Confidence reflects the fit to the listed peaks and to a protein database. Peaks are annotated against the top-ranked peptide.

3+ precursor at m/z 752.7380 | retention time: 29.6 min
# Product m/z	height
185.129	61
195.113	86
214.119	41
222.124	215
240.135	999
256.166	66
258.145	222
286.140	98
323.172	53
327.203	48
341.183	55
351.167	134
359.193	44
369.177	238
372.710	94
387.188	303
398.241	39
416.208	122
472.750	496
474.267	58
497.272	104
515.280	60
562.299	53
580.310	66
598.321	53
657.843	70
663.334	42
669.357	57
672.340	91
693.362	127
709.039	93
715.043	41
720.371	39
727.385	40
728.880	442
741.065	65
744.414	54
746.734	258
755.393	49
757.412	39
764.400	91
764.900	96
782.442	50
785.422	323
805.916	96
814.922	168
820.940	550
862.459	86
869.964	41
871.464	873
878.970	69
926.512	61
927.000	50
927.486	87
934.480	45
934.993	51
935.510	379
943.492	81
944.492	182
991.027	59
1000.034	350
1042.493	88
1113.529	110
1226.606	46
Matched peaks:
240.135  b2-H2O
871.464  y17^2
820.940  y16^2
472.750  y8^2
728.880  y14^2
935.510  y18^2
1000.034  y19^2
785.422  y15^2
387.188  b3
746.734  precursor-H2O^3
369.177  b3-H2O
258.145  b2
944.492  y8
693.362  y13^2
1113.529  y10-NH3
497.272  b4-H2O
372.710  y6^2
1042.493  y9-NH3
927.486  b18^2
862.459  y17-H2O^2
657.843  y12^2
256.166  int AIA
185.129  int AI
926.512  y18-H2O^2
515.280  b4
991.027  y19-H2O^2
474.267  y4
669.357  b6-H2O
744.414  y6
598.321  b5-H2O
782.442  b7-H2O
927.000  y18-NH3^2
327.203  int AIAA
1226.606  y11-NH3
359.193  a3
214.119  int AAA
727.385  y6-NH3
720.371  y14-NH3^2
Proposed peptides:
1. EKEKTAIAAALADAENRARDL, confident, 99%
Formula: C94H162N30O34; Theoretical neutral mass: 2255.1870 Da; Error: +2.3 ppm; Explained intensity: 78%; Backbone bonds with an ion: 12 of 20; Protein match: OmpA-like domain-containing protein (NITMOv2_2507, A0A0K2GD97); Taxon: Nitrospira moscoviensis; Measured neutral mass: 2255.192 Da

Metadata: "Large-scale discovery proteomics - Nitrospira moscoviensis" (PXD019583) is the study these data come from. Biological source: Nitrospira moscoviensis. Sample conditions: strain: M-1; genome: NZ_CP011801.1; material: cells; medium: NOB mineral salts medium with nitrite; setting: membrane bioreactor, steady state; extract: membrane protein fraction (DDM solubilised). Enzyme: chymotrypsin. Acquisition was done on Q Exactive.